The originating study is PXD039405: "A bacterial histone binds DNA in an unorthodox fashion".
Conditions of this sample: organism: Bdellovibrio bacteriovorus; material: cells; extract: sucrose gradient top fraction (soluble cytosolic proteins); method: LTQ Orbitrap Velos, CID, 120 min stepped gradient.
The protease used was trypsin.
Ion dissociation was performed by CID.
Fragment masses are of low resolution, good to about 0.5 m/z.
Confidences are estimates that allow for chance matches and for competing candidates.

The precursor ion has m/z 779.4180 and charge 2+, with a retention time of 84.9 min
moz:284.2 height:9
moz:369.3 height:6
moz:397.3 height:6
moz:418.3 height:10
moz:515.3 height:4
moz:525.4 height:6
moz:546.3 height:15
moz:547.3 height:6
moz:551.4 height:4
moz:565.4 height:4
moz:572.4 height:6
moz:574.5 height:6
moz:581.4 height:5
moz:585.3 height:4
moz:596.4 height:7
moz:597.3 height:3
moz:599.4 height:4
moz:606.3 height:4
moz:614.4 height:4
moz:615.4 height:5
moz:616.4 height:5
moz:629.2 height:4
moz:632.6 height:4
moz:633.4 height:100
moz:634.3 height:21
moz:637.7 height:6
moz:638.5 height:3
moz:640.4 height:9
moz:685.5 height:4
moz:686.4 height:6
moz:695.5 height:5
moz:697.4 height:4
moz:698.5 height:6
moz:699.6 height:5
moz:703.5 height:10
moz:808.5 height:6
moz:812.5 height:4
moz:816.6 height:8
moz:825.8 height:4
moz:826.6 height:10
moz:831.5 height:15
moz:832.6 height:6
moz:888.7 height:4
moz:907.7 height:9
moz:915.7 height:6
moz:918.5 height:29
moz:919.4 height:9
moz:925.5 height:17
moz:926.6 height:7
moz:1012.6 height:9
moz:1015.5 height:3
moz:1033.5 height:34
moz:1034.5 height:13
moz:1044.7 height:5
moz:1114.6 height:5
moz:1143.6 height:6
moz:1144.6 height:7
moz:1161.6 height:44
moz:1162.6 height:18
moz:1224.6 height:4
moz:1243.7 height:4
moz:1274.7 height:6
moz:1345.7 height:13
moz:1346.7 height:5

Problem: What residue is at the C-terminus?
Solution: The residue is arginine (R).

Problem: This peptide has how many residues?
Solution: Length: 14 residues.

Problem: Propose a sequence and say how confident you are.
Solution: LVAIQDSVVSQQDR, firm

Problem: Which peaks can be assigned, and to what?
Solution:
633.4: y5
1161.6: y10
1033.5: y9
918.5: y8
634.3: y5 iso1
1162.6: y10 iso1
925.5: b9
546.3: y4
831.5: y7
1034.5: y9 iso1
1345.7: y12
418.3: y3
826.6: b8
1012.6: b10
919.4: y8 iso1
640.4: b6
284.2: b3
907.7: b9-H2O
926.6: b9 iso1
1144.6: y10-NH3
832.6: y7 iso1
1143.6: y10-H2O
369.3: a4
525.4: b5
547.3: y4 iso1
397.3: b4
1274.7: y11
808.5: b8-H2O
581.4: y10++
1346.7: y12 iso1
615.4: y5-H2O
1015.5: y9-H2O

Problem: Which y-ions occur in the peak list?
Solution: y3, y4, y5, y7, y8, y9, y10, y11 and y12.